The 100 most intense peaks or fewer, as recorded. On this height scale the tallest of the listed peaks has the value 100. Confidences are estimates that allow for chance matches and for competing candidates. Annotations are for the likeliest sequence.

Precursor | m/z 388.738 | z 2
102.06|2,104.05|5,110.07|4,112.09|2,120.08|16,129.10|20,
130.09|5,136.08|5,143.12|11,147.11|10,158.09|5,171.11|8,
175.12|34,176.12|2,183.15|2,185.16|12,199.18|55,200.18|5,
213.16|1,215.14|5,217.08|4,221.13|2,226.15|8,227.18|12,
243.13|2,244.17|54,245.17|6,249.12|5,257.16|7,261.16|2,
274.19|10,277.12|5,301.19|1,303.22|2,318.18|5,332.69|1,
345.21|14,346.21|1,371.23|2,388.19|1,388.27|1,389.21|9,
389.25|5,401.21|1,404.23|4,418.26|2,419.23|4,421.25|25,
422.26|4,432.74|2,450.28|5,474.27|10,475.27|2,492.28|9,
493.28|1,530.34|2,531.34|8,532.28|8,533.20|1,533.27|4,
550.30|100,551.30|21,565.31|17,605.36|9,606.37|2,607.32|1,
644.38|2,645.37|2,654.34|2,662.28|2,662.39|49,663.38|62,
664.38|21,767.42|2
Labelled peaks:
* 147.11 = y1+
* 244.17 = y2+
* 345.21 = y3+
* 492.28 = y4+
* 605.36 = y5+
* 662.39 = y6+
* 171.11 = b2+
* 129.10 = y1-H2O+
* 130.09 = y1-NH3+
* 226.15 = y2-H2O+
* 474.27 = y4-H2O+
* 644.38 = y6-H2O+
* 143.12 = a2+
* 318.18 = int GIF
* 419.23 = int GIFT
* 120.08 = immonium F
* 245.17 = y2+ M+1
* 346.21 = y3+ M+1
* 475.27 = y4-H2O+ M+1
* 493.28 = y4+ M+1
* 606.37 = y5+ M+1
* 663.38 = y6+ M+1
* 664.38 = y6+ M+2
Call: LGIFTPK selected as M+1, 90% / LIAAFNK, 5%
Different peptides fit this precursor.
Molecular formula: C38H62N8O9
Calculated monoisotopic mass: 774.4640 Da
Share of listed intensity explained: 44%
Cleavages seen: 6 of 6
Measured neutral mass: 775.461 Da (M+1 peak)
Order not fixed by the main ion series: none

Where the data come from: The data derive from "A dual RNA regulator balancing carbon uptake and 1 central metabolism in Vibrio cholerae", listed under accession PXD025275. organism=Vibrio cholerae O1 biovar El Tor str. N16961. Co-immunoprecipitation proteomics to identify proteins binding the small protein VcdP in Vibrio cholerae. Wild-type cells carrying an empty vector control or a SPA-tagged VcdP over-expression plasmid were pulled down with anti-FLAG antibody, in three replicates each. The sample was digested using trypsin. The measurements used Q Exactive Plus as the mass spectrometer and HCD for fragmentation.